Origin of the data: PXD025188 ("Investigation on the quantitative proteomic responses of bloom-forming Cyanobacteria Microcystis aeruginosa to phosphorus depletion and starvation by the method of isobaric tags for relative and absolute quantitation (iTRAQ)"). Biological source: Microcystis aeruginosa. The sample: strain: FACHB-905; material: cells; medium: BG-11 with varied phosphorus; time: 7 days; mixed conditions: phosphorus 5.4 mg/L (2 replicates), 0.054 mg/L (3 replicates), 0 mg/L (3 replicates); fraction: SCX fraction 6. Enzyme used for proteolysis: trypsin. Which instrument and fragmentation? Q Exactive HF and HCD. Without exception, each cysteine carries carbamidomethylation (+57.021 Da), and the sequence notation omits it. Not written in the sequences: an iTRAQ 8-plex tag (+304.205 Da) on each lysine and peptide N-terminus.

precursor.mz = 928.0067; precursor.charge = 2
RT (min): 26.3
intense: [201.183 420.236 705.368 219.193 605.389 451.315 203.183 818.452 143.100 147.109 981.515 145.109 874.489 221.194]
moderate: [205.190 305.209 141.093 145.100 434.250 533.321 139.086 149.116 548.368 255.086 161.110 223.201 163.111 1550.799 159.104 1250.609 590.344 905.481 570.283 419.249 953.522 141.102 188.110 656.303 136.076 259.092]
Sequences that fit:
1. DLGN[Deamidated]IYPGDGPK [confident, 99%]
PTMs: deamidation on N4
Molecular formula: C69[13C]14H131N19[15N]2O26
Matched intensity: 45%
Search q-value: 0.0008
Precursor neutral mass: 1853.999 Da
Interpreted peaks:
420.236: b1
705.368: b4
605.389: y3
451.315: y1
818.452: b5
981.515: b6
874.489: y6
305.209: cleaved tag
533.321: b2
548.368: y2
1250.609: b9
590.344: b3
953.522: a6
136.076: imm Y